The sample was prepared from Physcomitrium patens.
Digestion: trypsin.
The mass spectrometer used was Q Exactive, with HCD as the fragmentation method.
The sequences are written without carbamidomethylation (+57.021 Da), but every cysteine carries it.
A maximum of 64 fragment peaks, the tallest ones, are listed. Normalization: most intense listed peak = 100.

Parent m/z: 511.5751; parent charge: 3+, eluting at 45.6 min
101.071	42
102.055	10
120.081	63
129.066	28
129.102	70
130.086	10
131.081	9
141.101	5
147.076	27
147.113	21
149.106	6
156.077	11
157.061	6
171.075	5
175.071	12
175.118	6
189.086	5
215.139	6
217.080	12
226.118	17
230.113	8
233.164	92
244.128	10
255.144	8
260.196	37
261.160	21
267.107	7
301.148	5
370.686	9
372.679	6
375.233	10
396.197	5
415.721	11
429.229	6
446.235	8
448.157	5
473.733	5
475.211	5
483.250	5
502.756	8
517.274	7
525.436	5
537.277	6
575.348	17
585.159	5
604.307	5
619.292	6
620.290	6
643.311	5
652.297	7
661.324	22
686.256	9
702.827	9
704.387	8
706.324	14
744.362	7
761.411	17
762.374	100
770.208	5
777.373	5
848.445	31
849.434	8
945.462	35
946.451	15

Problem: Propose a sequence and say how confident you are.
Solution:
1. GATDDKPAASEDDIK: 0.99

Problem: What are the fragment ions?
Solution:
101.07 a2
102.06 imm(E)
129.07 b2
129.10 y1-H2O
130.09 y1-NH3
147.11 y1
230.11 b3
260.20 y2
301.15 y5-H2O^2
537.28 y10^2
619.29 y5
652.30 y12^2
702.83 y13^2
706.32 y6